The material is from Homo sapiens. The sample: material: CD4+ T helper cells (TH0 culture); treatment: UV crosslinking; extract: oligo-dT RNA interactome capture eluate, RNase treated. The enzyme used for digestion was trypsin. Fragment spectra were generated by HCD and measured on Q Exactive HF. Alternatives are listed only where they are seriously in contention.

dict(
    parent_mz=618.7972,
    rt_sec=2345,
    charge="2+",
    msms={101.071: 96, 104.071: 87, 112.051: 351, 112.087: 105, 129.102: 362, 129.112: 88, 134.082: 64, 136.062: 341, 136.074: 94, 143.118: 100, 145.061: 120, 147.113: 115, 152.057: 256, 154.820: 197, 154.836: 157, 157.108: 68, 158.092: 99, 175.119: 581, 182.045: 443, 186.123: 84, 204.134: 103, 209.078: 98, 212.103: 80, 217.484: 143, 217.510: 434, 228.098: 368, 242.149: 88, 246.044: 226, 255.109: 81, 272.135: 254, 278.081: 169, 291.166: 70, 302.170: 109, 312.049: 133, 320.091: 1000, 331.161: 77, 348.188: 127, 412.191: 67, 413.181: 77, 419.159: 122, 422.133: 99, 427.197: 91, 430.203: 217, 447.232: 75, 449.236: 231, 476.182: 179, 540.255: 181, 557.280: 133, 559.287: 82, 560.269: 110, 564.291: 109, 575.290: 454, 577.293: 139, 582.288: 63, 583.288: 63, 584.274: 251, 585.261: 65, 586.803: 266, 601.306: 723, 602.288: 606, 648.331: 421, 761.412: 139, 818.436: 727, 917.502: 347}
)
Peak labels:
- 147.113: y1
- 204.134: y2
- 291.166: y3
- 348.188: y4
- 449.236: y5
- 577.293: y6
- 648.331: y7
- 761.412: y8
- 818.436: y9
- 917.502: y10
- 320.091: b2
- 419.159: b3
- 476.182: b4
- 129.102: y1-H2O
- 186.123: y2-H2O
- 331.161: y4-NH3
- 559.287: y6-H2O
- 560.269: y6-NH3
- 145.061: a1
- 586.803: precursor-CH4SO^2
- 242.149: internal GIA
- 101.071: imm. Q
Likeliest peptide: [Carbamidomethyl]-DM[Oxidation]VGIAQTGSGK (confidence 0.80) or D[Carbamidomethyl]M[Oxidation]VGIAQTGSGK (confidence 0.10)
From protein: Probable ATP-dependent RNA helicase DDX17 (DDX17, Q92841); Protein positions: 210-221; Observed mass: 1235.580 Da